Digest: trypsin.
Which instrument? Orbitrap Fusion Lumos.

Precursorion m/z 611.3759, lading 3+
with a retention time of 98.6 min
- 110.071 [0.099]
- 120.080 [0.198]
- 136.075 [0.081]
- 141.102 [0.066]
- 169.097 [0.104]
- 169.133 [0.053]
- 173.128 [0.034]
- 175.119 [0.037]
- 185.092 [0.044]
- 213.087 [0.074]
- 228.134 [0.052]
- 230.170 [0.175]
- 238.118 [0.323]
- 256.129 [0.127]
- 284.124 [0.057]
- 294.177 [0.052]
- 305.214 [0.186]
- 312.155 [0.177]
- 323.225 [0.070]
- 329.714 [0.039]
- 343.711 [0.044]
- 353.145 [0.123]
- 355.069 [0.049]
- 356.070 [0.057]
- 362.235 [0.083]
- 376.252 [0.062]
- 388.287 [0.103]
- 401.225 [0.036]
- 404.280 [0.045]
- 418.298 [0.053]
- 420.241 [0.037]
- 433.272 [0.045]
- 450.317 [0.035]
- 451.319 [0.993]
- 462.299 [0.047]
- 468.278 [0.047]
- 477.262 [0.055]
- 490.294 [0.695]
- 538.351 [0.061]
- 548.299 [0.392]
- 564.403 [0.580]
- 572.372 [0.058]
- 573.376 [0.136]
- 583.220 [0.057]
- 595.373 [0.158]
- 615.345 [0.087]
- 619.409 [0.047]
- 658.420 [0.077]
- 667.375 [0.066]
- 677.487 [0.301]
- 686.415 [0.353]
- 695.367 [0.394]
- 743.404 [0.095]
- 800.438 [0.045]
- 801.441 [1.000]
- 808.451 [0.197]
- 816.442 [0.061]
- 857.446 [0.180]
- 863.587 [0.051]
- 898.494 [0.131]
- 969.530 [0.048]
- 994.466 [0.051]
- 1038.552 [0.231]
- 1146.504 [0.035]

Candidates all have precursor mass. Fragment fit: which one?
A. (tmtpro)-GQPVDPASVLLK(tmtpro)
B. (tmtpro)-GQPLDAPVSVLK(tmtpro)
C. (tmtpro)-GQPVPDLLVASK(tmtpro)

Chosen: A ((tmtpro)-GQPVDPASVLLK(tmtpro)).

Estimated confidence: 99%
Annotation:
141.102: internal PA-CO
169.097: internal PA
185.092: internal DP-CO
213.087: internal DP
238.118: internal PAS-H2O
256.129: internal PAS
284.124: internal DPA
305.214: intact tag
312.155: internal PVD
362.235: b1
451.319: y1
462.299: a2
468.278: internal PASVL
490.294: b2
564.403: y2
658.420: a4
677.487: y3
686.415: b4
801.441: b5
863.587: y5
898.494: b6
969.530: b7
1038.552: b8-H2O